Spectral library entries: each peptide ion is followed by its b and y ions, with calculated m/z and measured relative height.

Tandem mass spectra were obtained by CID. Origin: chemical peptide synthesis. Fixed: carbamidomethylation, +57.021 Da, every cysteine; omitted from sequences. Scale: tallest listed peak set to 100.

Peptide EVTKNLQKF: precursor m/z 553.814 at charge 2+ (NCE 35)
166.086	10	y(1)
229.118	11	b(2)
268.166	1	y(4)^2
294.181	56	y(2)
325.187	1	y(5)^2
330.166	5	b(3)
343.198	1	b(6)^2
389.235	9	y(6)^2
407.227	3	b(7)^2
422.240	21	y(3)
439.758	100	y(7)^2
458.261	5	b(4)
471.274	42	b(8)^2
489.293	29	y(8)^2
535.324	78	y(4)
572.304	5	b(5)
649.367	42	y(5)
685.388	12	b(6)
777.462	33	y(6)
813.446	62	b(7)
878.509	52	y(7)
941.541	10	b(8)
977.578	1	y(8)

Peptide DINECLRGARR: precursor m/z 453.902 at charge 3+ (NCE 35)
166.114	1	y(2)^2
175.119	13	y(1)
229.118	4	b(2)
230.143	2	y(4)^2
308.194	2	y(5)^2
331.220	1	y(2)
343.161	6	b(3)
364.736	4	y(6)^2
402.257	5	y(3)
444.751	31	y(7)^2
459.279	2	y(4)
472.204	4	b(4)
479.724	5	b(8)^2
509.272	10	y(8)^2
515.243	3	b(9)^2
566.294	100	y(9)^2
593.293	9	b(10)^2
615.380	2	y(5)
622.836	3	y(10)^2
632.234	2	b(5)
728.464	1	y(6)
745.319	1	b(6)
901.420	1	b(7)
958.441	1	b(8)
1029.478	1	b(9)

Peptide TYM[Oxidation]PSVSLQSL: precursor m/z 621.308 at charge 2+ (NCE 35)
219.134	4	y(2)
265.118	2	b(2)
347.193	5	y(3)
412.154	5	b(3)
460.277	4	y(4)
509.206	2	b(4)
547.309	100	y(5)
596.238	5	b(5)
646.377	2	y(6)
695.307	77	b(6)
733.409	1	y(7)
782.339	3	b(7)
830.462	17	y(8)
895.423	5	b(8)
977.497	1	y(9)
1023.482	7	b(9)
1110.514	6	b(10)
1140.561	1	y(10)

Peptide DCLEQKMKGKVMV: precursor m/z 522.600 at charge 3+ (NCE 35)
249.127	7	y(2)
267.159	1	y(5)^2
276.065	21	b(2)
331.207	4	y(6)^2
348.195	2	y(3)
387.676	2	b(6)^2
389.149	6	b(3)
396.727	4	y(7)^2
453.196	4	b(7)^2
460.775	6	y(8)^2
476.290	2	y(4)
517.244	1	b(8)^2
524.804	4	y(9)^2
533.312	14	y(5)
545.755	1	b(9)^2
589.325	45	y(10)^2
609.802	11	b(10)^2
645.867	94	y(11)^2
646.250	100	b(5)
659.336	20	b(11)^2
661.407	15	y(6)
724.857	44	b(12)^2
725.883	18	y(12)^2
774.345	3	b(6)
792.447	6	y(7)
905.386	4	b(7)
920.542	1	y(8)
1033.480	1	b(8)
1048.601	1	y(9)
1090.502	1	b(9)
1218.597	1	b(10)
1317.665	1	b(11)

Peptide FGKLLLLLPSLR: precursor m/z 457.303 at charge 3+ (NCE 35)
144.605	1	y(2)^2
167.100	1	b(3)^2
175.119	2	y(1)
188.121	1	y(3)^2
205.097	1	b(2)
223.642	1	b(4)^2
236.648	33	y(4)^2
280.184	1	b(5)^2
288.203	3	y(2)
293.190	9	y(5)^2
333.192	16	b(3)
336.726	2	b(6)^2
349.732	2	y(6)^2
375.235	5	y(3)
393.268	20	b(7)^2
406.274	1	y(7)^2
446.276	10	b(4)
449.810	87	b(8)^2
462.816	1	y(8)^2
472.288	100	y(4)
498.336	3	b(9)^2
519.358	2	y(9)^2
541.852	1	b(10)^2
559.360	5	b(5)
583.405	1	y(10)^2
585.372	9	y(5)
598.394	2	b(11)^2
611.916	3	y(11)^2
672.444	6	b(6)
698.456	2	y(6)
785.528	19	b(7)
811.540	1	y(7)
898.612	10	b(8)

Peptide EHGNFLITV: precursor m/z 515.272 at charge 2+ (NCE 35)
219.134	61	y(2)
267.109	1	b(2)
293.124	1	b(5)^2
324.130	1	b(3)
332.218	9	y(3)
349.666	1	b(6)^2
406.208	5	b(7)^2
438.173	1	b(4)
445.302	3	y(4)
456.732	70	b(8)^2
585.242	3	b(5)
592.370	1	y(5)
698.326	16	b(6)
763.435	1	y(7)
811.410	100	b(7)
912.457	11	b(8)

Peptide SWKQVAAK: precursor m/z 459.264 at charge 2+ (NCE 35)
147.113	9	y(1)
194.631	1	y(4)^2
218.150	7	y(2)
274.119	26	b(2)
289.187	9	y(3)
315.174	1	b(5)^2
322.708	13	y(6)^2
350.692	1	b(6)^2
386.211	2	b(7)^2
388.255	13	y(4)
402.214	5	b(3)
415.748	14	y(7)^2
516.314	34	y(5)
530.272	6	b(4)
629.341	4	b(5)
644.409	100	y(6)
700.378	7	b(6)
771.415	23	b(7)
830.488	1	y(7)